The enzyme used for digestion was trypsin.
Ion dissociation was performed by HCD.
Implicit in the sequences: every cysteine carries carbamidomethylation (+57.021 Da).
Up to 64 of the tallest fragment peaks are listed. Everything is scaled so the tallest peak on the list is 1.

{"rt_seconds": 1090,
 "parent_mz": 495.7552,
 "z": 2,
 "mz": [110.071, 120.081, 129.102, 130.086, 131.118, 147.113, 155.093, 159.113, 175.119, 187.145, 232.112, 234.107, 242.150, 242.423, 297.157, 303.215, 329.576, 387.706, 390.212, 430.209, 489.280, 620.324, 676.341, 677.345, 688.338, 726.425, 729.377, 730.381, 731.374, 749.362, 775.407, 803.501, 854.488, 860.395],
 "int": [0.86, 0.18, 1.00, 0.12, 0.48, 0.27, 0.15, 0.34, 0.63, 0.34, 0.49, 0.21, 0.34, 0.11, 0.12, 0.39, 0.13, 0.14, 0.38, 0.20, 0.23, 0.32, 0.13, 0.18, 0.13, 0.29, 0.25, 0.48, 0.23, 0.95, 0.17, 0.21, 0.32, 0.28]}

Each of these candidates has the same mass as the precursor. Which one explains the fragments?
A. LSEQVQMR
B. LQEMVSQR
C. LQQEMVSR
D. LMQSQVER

Choice B, LQEMVSQR. Counting the matched b and y ions gives 1 for A, 7 for B, 3 for C and 1 for D.

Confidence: 0.99
Peak annotations:
749.362,y6
175.119,y1
390.212,y3
242.150,b2
620.324,y5
860.395,y7-17
489.280,y4
430.209,y7-18^2
688.338,b6